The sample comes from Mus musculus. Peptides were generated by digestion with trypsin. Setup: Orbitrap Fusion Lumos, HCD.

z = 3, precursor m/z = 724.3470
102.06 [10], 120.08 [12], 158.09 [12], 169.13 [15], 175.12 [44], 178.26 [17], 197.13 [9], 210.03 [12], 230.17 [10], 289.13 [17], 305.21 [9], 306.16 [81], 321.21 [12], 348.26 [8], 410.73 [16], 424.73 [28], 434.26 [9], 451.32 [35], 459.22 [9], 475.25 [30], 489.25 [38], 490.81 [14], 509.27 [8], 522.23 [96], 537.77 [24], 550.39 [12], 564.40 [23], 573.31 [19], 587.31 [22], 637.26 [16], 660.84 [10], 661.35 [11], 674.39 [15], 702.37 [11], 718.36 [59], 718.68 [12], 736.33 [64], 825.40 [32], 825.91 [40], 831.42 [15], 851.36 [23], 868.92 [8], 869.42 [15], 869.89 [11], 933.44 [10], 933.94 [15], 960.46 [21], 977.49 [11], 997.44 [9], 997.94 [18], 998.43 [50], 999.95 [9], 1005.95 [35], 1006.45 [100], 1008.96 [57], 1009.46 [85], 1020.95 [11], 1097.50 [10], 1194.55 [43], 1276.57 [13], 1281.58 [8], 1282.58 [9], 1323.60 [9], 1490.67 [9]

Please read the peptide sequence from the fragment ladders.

Precursor record: m/z 724.3470 | charge 3+ | neutral mass 2170.019 Da.

y ladder as read from the C-terminus, with water plus a proton (19.018) as the base:
y1 175.12: +156.10 = R
y2 306.16: +131.04 = M
y4 522.23: +216.07 = a gap, perhaps D + T, or E + S
y5 637.26: +115.03 = D
y6 736.33: +99.07 = V
y7 851.36: +115.03 = D
y8 998.43: +147.07 = F
y9 1097.50: +99.07 = V
y10 1194.55: +97.05 = P
y11 1323.60: +129.05 = E
Step from the last y ion to MH+: 847.43 = an unread stretch

The b ions, taken from the N-terminus, build up from a proton (1.007):
b1 434.26: +433.25 = E with the terminal +304.21
b ion 977.49: +543.23 = an unread stretch

Between the cleavages of b 434.26 and y 1323.60, by the precursor mass: 414.17 = an unread stretch

Partial sequence: [+304.2071]-E{414.17}EPVFDVD{216.07}MR.

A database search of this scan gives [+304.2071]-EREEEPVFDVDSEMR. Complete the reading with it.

- REE: calculated 414.186, observed 414.17
- SE: calculated 216.075, observed 216.07
Its calculated mass is 2170.017 Da, and the precursor gives 2170.019.

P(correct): 99%
Fragment assignments:
m/z 175.12: y1
m/z 306.16: y2
m/z 522.23: y4
m/z 637.26: y5
m/z 736.33: y6
m/z 851.36: y7
m/z 998.43: y8
m/z 1097.50: y9
m/z 1194.55: y10
m/z 1323.60: y11
m/z 434.26: b1
m/z 424.73: b4^2+
m/z 977.49: b5
m/z 489.25: b5^2+
m/z 537.77: b6^2+
m/z 587.31: b7^2+
m/z 660.84: b8^2+
m/z 718.36: b9^2+
m/z 825.40: b11^2+
m/z 868.92: b12^2+
m/z 933.44: b13^2+
m/z 158.09: y1-NH3
m/z 289.13: y2-NH3
m/z 702.37: b3-NH3
m/z 831.42: b4-NH3
m/z 960.46: b5-NH3
m/z 169.13: int(PV-CO)
m/z 197.13: int(PV)
m/z 459.22: int(PVFD)
m/z 102.06: E immonium
m/z 120.08: F immonium
m/z 305.21: tag ion
m/z 661.35: b8^2+ iso1
m/z 825.91: b11^2+ iso1
m/z 869.42: b12^2+ iso1
m/z 933.94: b13^2+ iso1